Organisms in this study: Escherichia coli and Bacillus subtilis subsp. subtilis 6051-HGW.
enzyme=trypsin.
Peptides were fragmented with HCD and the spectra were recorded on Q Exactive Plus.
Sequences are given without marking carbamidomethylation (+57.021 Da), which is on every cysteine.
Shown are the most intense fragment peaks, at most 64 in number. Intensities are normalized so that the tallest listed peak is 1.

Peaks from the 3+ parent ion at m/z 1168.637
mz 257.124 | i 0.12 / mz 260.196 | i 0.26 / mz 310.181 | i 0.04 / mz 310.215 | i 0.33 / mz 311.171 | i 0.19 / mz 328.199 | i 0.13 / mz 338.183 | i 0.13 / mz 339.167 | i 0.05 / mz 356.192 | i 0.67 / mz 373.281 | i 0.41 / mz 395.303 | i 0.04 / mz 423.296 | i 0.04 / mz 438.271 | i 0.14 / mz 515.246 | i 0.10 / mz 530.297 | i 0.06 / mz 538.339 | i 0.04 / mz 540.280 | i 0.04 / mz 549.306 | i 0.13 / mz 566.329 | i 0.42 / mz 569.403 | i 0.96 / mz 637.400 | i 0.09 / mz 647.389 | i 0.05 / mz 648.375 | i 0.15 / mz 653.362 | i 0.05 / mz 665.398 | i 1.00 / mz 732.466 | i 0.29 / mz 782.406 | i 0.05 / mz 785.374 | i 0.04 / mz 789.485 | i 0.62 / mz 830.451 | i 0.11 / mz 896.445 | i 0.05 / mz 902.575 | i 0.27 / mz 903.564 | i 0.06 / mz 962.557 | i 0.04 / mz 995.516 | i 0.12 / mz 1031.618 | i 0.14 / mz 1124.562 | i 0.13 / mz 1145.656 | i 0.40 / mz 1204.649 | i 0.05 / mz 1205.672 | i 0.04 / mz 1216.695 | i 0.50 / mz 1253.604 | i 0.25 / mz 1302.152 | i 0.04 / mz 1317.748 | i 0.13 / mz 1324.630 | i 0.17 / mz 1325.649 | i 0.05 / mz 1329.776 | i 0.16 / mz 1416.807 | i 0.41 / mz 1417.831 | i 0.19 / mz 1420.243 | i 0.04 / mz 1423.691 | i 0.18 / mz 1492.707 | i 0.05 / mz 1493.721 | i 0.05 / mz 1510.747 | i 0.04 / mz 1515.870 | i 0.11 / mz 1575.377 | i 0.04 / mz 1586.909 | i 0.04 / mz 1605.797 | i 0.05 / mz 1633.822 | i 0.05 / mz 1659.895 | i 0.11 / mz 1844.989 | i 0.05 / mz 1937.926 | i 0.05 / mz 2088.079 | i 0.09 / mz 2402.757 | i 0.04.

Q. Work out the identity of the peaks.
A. 257.124 -> b3, 260.196 -> y2, 310.215 -> internal VPI, 328.199 -> a4, 338.183 -> b4-H2O, 339.167 -> b4-NH3, 356.192 -> b4, 373.281 -> y3, 423.296 -> internal PVII, 540.280 -> internal PGSQGI, 549.306 -> b6-NH3, 566.329 -> b6, 569.403 -> y5, 637.400 -> a7, 647.389 -> b7-H2O, 648.375 -> b7-NH3, 665.398 -> b7, 732.466 -> y6, 789.485 -> y7, 902.575 -> y8, 1031.618 -> y9, 1145.656 -> y10, 1216.695 -> y11, 1317.748 -> b14, 1329.776 -> y12, 1416.807 -> y13, 1420.243 -> y27++, 1515.870 -> y14, 1586.909 -> y15, 1659.895 -> b17, 1844.989 -> y17, 2088.079 -> b21

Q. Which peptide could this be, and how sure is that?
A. QAGVPIVPGSQGIIENVEEAVSLANEIGYPVIIK (firm, 99%)

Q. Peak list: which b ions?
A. b3, b4, b6, b7, b14, b17 and b21.

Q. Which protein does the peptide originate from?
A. Biotin carboxylase 1 (accC1, P49787, Bacillus subtilis), residues 125 to 158.

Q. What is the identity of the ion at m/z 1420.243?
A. The identity of the m/z 1420.243 peak is y27++: the last 27 residues (PGSQGIIENVEEAVSLANEIGYPVIIK), charge 2+.